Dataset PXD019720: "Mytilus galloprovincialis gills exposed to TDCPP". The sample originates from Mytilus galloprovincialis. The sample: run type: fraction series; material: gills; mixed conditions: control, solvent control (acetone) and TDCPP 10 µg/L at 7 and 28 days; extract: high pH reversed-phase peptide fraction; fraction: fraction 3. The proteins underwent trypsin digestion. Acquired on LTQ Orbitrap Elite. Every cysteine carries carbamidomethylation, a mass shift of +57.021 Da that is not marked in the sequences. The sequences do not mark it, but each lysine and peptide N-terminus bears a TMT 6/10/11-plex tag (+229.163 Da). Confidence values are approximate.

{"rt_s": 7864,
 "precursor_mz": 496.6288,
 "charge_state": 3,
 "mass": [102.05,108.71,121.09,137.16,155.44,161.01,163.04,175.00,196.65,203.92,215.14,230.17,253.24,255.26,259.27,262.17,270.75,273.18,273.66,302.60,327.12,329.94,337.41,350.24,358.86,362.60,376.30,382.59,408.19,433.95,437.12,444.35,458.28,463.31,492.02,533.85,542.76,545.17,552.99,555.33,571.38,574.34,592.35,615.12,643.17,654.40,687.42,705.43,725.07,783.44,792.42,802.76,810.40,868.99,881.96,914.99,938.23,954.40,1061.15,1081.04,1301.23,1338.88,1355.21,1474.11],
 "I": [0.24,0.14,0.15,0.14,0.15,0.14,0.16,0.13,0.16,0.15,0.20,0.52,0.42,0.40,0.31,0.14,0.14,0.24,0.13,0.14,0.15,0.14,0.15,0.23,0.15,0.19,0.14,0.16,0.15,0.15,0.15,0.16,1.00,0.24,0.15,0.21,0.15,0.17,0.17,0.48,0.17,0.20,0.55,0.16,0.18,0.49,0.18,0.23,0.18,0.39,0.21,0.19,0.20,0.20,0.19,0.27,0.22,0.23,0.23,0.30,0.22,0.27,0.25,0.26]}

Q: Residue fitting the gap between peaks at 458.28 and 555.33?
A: Observed 97.05, residue mass 97.05, matched to proline (P).

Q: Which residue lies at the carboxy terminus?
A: K, that is, lysine.

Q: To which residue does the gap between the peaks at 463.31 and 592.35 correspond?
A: Peak-to-peak difference 129.04; matches glutamate (E), residue mass 129.04.

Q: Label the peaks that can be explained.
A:
463.31: y2+
592.35: y3+
705.43: y4+
458.28: b2+
555.33: b3+
654.40: b4+
783.44: b5+
574.34: y3-H2O+
687.42: y4-H2O+
102.05: imm(E)
230.17: cleaved tag

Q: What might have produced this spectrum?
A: LDPVELESK
Probability: 0.99
Runners-up: none close

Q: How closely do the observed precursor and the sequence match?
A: Calculated m/z: 496.6289; error: -0.2 ppm.